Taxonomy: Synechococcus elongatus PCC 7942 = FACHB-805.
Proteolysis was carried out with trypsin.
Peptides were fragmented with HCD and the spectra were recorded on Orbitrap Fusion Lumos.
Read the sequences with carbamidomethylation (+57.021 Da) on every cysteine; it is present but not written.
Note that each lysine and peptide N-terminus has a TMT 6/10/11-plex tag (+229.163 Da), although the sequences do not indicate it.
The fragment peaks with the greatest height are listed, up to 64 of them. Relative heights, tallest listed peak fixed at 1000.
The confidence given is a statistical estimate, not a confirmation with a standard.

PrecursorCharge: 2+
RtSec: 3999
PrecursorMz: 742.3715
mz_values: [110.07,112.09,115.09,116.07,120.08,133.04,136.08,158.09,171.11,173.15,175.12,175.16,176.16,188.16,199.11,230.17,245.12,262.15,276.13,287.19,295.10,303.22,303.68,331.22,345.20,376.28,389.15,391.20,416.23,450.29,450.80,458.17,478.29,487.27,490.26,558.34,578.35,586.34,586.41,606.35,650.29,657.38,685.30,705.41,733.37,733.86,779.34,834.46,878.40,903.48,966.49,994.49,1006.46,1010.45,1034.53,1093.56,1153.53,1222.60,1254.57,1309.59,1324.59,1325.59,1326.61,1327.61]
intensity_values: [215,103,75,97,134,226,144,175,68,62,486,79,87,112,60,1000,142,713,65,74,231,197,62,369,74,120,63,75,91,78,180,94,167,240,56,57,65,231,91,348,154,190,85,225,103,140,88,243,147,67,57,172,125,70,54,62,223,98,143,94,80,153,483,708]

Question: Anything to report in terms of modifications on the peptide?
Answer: Negative.

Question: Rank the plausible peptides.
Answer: TFQVECVESR
Certainty: 99%

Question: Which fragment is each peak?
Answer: 112.09 = immonium R-NH3, 120.08 = immonium F, 133.04 = immonium C(cam), 158.09 = y1-NH3+, 175.12 = y1+, 230.17 = tag ion, 245.12 = y2-NH3+, 262.15 = y2+, 276.13 = int(FQ), 303.22 = a1+, 331.22 = b1+, 389.15 = int(VEC), 391.20 = y3+, 450.29 = a2+, 478.29 = b2+, 490.26 = y4+, 578.35 = a3+, 606.35 = b3+, 650.29 = y5+, 705.41 = b4+, 733.37 = precursor-H2O++, 733.86 = precursor-NH3++, 779.34 = y6+, 834.46 = b5+, 878.40 = y7+, 966.49 = a6+, 994.49 = b6+, 1006.46 = y8+, 1093.56 = b7+, 1153.53 = y9+, 1222.60 = b8+

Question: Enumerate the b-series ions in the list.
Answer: b1, b2, b3, b4, b5, b6, b7 and b8.

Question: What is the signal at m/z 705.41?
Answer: You are looking at b4+ at m/z 705.41, which corresponds to the first 4 residues (TFQV), charge 1+.

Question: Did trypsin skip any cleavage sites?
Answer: No missed cleavages.